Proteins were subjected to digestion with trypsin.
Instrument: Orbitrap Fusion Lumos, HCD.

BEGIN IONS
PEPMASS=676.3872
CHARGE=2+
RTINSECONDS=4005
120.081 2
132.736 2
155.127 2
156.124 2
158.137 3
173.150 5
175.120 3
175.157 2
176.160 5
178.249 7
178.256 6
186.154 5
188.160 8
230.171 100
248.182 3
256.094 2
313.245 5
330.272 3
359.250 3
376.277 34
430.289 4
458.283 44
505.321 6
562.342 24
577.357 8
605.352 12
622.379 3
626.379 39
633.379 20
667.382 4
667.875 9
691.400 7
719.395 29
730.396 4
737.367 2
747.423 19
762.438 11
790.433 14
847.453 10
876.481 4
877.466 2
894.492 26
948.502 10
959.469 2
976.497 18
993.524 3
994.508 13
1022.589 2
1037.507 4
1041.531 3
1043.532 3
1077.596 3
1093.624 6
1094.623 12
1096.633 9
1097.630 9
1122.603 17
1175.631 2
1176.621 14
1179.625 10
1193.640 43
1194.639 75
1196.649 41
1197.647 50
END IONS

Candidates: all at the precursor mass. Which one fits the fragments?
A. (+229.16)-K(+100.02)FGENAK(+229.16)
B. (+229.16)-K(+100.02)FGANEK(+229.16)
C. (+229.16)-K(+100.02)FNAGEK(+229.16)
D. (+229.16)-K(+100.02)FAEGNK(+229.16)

Chosen: C ((+229.16)-K(+100.02)FNAGEK(+229.16)).

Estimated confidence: good
Fragment assignments: 230.171: intact tag, 458.283: b1, 376.277: y1, 719.395: b3, 894.492: y6, 562.342: y3, 633.379: y4, 747.423: y5, 976.497: b6, 790.433: b4, 605.352: b2, 762.438: a4, 847.453: b5, 948.502: a6, 667.875: precursor-NH3 2+, 577.357: a2, 691.400: a3, 505.321: y2, 876.481: y6-H2O, 667.382: precursor-H2O 2+, 430.289: a1, 730.396: y5-NH3, 359.250: y1-NH3, 120.081: immonium F, 959.469: b6-NH3, 877.466: y6-NH3